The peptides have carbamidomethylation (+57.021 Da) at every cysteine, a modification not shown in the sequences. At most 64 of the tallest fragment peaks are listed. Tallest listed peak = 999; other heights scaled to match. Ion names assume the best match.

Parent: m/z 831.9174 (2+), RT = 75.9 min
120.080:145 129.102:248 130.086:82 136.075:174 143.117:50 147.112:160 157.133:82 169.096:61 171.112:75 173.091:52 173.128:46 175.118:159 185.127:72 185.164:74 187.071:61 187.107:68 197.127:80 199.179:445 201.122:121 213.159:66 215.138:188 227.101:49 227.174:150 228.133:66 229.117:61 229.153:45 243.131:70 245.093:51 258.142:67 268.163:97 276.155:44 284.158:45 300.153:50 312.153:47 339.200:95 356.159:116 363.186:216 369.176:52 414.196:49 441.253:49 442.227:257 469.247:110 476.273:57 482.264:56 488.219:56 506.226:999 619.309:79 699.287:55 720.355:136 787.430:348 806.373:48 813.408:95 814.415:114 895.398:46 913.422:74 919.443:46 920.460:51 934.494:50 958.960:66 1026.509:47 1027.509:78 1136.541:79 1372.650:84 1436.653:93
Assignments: y1 = 147.112 | y4 = 506.226 | y5 = 619.309 | y6 = 720.355 | y8 = 934.494 | y10 = 1136.541 | y14 = 1436.653 | b2 = 227.174 | y1-H2O = 129.102 | y1-NH3 = 130.086 | y4-CH4SO = 442.227 | y4-H2O = 488.219 | y14-CH4SO = 1372.650 | b11-H2O = 1026.509 | a2 = 199.179 | internal IGG = 228.133
Best match: LIGGGESDTITIPM(ox)DK
Estimated probability: 90%
PTMs: oxidation on M14; Molecular formula: C70H119N17O27S; Monoisotopic mass: 1661.8182 Da; Mass error: +1.2 ppm; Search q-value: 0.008; Measured neutral mass: 1661.820 Da

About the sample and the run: Digestion: trypsin. Mass spectrometer Q Exactive Plus, fragmentation HCD.